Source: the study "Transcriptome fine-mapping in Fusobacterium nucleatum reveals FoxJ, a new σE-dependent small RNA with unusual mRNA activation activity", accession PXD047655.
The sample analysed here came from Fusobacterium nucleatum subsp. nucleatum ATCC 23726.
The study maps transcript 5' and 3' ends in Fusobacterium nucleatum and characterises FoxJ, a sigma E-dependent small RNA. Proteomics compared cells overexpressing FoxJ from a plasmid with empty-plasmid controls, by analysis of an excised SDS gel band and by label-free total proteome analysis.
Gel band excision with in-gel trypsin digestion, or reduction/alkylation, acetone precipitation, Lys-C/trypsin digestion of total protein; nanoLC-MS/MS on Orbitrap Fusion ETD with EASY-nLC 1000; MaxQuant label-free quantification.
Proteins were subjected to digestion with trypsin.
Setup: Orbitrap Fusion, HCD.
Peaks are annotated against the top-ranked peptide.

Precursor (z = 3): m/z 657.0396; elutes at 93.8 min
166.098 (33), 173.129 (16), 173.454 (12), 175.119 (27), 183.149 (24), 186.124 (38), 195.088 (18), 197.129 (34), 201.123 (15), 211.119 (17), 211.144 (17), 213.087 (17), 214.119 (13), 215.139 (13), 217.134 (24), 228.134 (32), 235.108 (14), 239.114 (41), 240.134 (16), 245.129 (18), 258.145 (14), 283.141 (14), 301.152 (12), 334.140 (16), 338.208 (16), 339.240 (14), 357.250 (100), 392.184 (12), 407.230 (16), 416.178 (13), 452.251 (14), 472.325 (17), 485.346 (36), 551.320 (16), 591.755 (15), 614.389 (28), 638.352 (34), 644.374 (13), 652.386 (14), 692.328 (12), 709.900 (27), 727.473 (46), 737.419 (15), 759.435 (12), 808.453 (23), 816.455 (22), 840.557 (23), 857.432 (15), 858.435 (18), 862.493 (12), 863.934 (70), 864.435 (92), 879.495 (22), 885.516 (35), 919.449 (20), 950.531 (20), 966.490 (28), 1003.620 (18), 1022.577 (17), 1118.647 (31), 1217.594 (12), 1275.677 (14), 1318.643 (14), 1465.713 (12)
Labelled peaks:
* 357.25 = y3
* 485.35 = y4
* 614.39 = y5
* 727.47 = y6
* 840.56 = y7
* 1003.62 = y8
* 1118.65 = y9
* 652.39 = y11^2
* 709.90 = y12^2
* 759.44 = y13^2
* 816.46 = y14^2
* 338.21 = b3
* 452.25 = b4
* 551.32 = b5
* 966.49 = b9
* 339.24 = y3-18
* 197.13 = a2
* 301.15 = int. DGK
* 392.18 = int. DYL
* 416.18 = int. DGKD
Interpretation: [-17.0265]-QIINVDGKDYLLEKPIK - possible / [-17.0265]-QIINVDGKDYLLEKPLK - possible
Neutral mass: 1968.097 Da
Further peaks fit a co-eluting peptide: STYAFMNQHGALGDLALR/3 at m/z 655.66, with y1 175.12, y4 472.33, y6 644.37, y9 885.52, y10 1022.58